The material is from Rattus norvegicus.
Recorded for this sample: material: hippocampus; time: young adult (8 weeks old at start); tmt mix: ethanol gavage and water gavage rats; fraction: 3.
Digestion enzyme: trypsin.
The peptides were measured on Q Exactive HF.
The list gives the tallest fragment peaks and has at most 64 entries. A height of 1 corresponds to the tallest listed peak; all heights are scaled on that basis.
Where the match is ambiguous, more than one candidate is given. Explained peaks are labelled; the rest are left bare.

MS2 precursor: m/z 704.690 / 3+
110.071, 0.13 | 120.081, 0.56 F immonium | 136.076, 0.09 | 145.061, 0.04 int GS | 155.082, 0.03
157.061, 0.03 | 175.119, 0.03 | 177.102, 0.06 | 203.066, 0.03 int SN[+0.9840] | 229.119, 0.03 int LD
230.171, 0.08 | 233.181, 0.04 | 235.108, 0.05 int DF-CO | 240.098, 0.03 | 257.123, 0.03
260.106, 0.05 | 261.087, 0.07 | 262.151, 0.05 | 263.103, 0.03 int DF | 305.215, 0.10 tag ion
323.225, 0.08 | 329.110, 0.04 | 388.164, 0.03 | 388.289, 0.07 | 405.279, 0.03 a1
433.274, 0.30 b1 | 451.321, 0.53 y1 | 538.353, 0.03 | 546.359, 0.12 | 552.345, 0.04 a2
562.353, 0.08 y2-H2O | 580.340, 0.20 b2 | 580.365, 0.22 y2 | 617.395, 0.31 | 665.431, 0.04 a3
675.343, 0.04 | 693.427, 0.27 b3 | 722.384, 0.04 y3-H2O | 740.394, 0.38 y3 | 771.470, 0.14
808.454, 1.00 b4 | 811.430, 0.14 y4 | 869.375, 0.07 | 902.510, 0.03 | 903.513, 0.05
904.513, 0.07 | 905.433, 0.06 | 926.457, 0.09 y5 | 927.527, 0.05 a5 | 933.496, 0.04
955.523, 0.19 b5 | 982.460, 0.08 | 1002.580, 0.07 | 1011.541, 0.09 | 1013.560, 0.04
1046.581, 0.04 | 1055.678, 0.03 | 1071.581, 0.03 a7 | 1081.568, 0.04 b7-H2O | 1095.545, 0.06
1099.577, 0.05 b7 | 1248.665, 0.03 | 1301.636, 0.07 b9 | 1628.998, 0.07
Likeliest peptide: [+304.2071]-QFLDFGSSN[+0.9840]AC[+57.0215]EK[+304.2071]
How sure: 99%
Other candidates: nothing close
Monoisotopic mass: 2111.0491 Da
Intensity explained: 66%
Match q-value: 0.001
Source protein: [Pyruvate dehydrogenase (acetyl-transferring)] kinase isozyme 2, mitochondrial (Pdk2, Q64536)
Organism: Rattus norvegicus
Neutral mass: 2111.048 Da
Order taken from the database: G6-S7